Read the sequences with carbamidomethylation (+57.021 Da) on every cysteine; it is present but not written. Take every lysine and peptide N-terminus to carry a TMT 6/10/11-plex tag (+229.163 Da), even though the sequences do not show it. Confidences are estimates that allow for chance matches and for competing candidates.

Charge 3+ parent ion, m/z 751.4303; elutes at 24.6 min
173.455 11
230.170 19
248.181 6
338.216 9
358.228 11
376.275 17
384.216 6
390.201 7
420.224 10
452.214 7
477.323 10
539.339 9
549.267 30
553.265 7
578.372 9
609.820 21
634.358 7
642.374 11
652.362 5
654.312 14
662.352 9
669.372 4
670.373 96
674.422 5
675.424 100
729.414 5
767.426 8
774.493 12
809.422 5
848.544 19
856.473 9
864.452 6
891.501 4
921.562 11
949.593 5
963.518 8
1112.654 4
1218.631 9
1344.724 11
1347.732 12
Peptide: QPSQPPPQEIFVPTTK
Confidence: 99%
Formula: C98[13C]8H168N22[15N]2O29
Explained intensity: 69%
Cleavages seen: 10 of 15
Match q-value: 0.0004
Protein: Small proline-rich protein 3 (SPRR3, Q9UBC9)
Location: 23-38
Neutral mass: 2251.269 Da
Order not fixed by the main ion series: P2-Q4, P6-E9
Matched peaks:
- 230.170: intact tag
- 338.216: y4++
- 358.228: b1+
- 376.275: y1+
- 390.201: int. EIF
- 420.224: int. QPPP
- 452.214: int. PPQE
- 477.323: y2+
- 549.267: int. PPPQE
- 578.372: y3+
- 642.374: a4+
- 652.362: b4-H2O+
- 662.352: int. PPPQEI
- 670.373: b4+
- 675.424: y4+
- 767.426: b5+
- 774.493: y5+
- 921.562: y6+
- 1218.631: b9+

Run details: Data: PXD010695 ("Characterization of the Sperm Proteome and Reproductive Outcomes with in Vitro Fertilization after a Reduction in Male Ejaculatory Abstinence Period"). Origin (species): Homo sapiens. Sample details: material: sperm from semen; clinical group: normal. Enzymatic digestion was performed using trypsin. MS instrument: Orbitrap Fusion | fragmentation: HCD.